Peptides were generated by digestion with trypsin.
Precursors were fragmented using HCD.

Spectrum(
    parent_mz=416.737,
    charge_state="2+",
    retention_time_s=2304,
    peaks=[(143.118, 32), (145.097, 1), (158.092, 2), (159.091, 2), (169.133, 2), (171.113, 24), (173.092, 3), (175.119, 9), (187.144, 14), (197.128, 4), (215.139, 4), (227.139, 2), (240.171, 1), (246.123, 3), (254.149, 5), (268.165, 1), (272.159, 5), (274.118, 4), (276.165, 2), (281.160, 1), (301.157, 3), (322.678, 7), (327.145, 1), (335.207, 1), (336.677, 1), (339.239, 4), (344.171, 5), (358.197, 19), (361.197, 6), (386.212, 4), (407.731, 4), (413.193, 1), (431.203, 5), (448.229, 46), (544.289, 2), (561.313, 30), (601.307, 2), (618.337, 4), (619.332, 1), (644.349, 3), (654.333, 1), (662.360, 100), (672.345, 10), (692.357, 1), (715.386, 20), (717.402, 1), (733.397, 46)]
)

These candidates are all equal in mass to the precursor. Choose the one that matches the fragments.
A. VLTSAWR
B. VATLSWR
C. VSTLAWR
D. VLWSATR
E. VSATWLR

The answer is B. b and y ions that find a matching peak: 3 for A, 9 for B, 3 for C, 3 for D and 2 for E.

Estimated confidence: 0.99
Peak labels: 143.118 = a2; 145.097 = int AT-CO; 158.092 = y1-NH3; 159.091 = immonium W; 171.113 = b2; 173.092 = int AT; 175.119 = y1; 187.144 = int TL-CO; 197.128 = int TL-H2O; 215.139 = int TL; 246.123 = int SW-CO; 254.149 = b3-H2O; 272.159 = b3; 274.118 = int SW; 281.160 = y4²⁺; 322.678 = y5-H2O²⁺; 344.171 = y2-NH3; 358.197 = y6-H2O²⁺; 361.197 = y2; 407.731 = precursor-H2O²⁺; 431.203 = y3-NH3; 448.229 = y3; 544.289 = y4-NH3; 561.313 = y4; 644.349 = y5-H2O; 662.360 = y5; 715.386 = y6-H2O; 733.397 = y6